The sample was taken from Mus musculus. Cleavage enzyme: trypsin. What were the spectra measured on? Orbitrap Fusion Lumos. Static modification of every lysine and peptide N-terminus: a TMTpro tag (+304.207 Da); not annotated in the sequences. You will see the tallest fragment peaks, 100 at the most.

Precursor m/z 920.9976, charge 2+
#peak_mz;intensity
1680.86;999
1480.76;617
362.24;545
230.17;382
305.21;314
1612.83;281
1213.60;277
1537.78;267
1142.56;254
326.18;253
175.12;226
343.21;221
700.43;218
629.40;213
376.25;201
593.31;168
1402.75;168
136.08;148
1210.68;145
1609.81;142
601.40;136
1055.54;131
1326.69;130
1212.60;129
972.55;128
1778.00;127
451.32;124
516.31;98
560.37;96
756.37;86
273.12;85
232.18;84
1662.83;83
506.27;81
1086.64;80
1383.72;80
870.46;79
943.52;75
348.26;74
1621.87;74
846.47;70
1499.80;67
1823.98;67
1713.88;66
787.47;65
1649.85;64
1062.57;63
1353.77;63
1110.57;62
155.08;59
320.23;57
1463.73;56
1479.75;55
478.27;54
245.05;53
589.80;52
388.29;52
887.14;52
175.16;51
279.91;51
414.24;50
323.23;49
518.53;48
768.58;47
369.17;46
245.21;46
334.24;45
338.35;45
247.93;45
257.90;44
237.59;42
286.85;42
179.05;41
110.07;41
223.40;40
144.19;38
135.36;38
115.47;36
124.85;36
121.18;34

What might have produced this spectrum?
GPGLASGQLYSYPAR (99%)

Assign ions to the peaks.
- b12-H2O, 1480.76
- b1, 362.24
- intact tag, 305.21
- y3-NH3, 326.18
- y1, 175.12
- y3, 343.21
- b5, 700.43
- b4, 629.40
- y5, 593.31
- imm. Y, 136.08
- a4, 601.40
- y11, 1212.60
- b8, 972.55
- b3, 516.31
- y6, 756.37
- internal SGQ, 273.12
- y4, 506.27
- b6, 787.47
- b14-NH3, 1649.85
- y14, 1479.75
- a1, 334.24

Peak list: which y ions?
y1, y3, y4, y5, y6, y11 and y14.

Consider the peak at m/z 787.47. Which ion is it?
Peak m/z 787.47 -> b6: the first 6 residues (GPGLAS), charge 1+.

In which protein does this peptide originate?
Zinc finger protein ubi-d4 (Dpf2, Q61103), residues 63 to 77.